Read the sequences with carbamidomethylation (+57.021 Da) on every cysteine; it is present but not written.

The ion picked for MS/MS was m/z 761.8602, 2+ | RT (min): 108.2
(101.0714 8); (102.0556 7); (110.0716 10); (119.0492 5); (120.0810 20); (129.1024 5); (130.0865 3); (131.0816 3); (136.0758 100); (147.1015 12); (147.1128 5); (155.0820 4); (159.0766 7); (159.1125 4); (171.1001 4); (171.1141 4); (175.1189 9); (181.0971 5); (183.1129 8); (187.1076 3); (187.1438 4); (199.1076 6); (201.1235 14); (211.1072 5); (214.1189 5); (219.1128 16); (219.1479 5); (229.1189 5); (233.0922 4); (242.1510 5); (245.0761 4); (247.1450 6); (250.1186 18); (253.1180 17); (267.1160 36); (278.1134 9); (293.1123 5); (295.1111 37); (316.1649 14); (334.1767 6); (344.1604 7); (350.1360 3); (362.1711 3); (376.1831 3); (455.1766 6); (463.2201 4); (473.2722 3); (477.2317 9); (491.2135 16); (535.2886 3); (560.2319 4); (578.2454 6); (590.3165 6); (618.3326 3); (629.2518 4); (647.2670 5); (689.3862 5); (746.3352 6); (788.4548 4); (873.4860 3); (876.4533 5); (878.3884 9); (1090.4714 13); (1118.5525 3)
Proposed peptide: EVEDMMVVITNDK [90%]
PTMs: none
Formula: C63H107N15O24S2
Theoretical neutral mass: 1521.7055 Da
Precursor mass error: +0.2 ppm
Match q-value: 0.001
Species: Chlamydomonas reinhardtii
Observed mass: 1521.706 Da
Order not fixed by the main ion series: E1-V2, E3-M6, N11-D12
Identified fragments: y1 = 147.1128; y3 = 376.1831; y4 = 477.2317; y5 = 590.3165; y6 = 689.3862; y7 = 788.4548; b2 = 229.1189; y1-H2O = 129.1024; y1-NH3 = 130.0865; b2-H2O = 211.1072; b4-H2O = 455.1766; a1 = 102.0556; a2 = 201.1235

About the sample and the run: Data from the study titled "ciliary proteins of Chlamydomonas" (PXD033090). Sample origin: Chlamydomonas reinhardtii. Conditions of this sample: strain: 21gr (CC-1690, mt+); genotype: wild type; material: cilia. Cleaved with trypsin. The measurements used Q Exactive HF as the mass spectrometer and HCD for fragmentation.